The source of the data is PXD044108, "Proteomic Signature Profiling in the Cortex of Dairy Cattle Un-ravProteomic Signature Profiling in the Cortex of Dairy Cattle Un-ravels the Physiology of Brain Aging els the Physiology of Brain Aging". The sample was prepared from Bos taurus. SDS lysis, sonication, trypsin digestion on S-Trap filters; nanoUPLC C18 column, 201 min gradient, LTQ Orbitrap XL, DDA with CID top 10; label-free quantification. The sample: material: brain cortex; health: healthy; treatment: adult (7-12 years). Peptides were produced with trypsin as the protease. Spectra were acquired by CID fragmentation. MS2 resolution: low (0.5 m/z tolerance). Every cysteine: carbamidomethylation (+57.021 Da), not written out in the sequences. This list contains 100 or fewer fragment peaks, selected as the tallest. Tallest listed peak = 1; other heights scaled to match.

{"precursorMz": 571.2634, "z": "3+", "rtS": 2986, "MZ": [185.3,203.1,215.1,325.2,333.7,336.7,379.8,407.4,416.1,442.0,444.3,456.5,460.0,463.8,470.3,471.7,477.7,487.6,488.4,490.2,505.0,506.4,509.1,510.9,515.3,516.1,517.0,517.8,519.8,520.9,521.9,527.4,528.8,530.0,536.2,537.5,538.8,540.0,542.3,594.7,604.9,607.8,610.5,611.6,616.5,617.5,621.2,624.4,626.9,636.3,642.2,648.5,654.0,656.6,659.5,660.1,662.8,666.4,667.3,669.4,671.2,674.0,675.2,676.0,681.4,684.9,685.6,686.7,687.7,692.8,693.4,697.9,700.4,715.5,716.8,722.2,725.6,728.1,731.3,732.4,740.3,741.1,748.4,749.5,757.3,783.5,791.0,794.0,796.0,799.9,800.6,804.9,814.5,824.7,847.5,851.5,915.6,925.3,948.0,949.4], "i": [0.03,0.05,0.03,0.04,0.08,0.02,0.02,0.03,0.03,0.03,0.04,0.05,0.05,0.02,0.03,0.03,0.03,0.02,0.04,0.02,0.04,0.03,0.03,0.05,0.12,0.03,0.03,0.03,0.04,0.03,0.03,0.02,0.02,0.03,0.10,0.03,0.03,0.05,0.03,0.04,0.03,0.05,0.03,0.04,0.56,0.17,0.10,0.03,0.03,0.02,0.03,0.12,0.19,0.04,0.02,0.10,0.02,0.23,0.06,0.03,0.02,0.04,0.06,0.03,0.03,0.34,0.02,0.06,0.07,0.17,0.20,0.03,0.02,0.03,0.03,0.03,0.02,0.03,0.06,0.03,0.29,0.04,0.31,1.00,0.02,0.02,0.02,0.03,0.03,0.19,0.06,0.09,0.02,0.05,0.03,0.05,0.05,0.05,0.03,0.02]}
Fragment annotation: 215.1: b2 | 333.7: y5(2+) | 621.2: y11(2+) or b13(2+) | 666.4: y5 | 667.3: y5 isotope | 684.9: y13(2+) | 740.3: y14-H2O(2+) | 749.5: y14(2+) | 799.9: y15(2+)
Ranking:
  ITEGASDVDGTPPHCR | very high, 99%
Mods: only the fixed ones
Elemental formula: C69H110N22O27S
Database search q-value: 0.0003
Source protein: Ermin (ERMN, Q3ZBR9)
Position in protein: 29-44
Precursor neutral mass: 1710.768 Da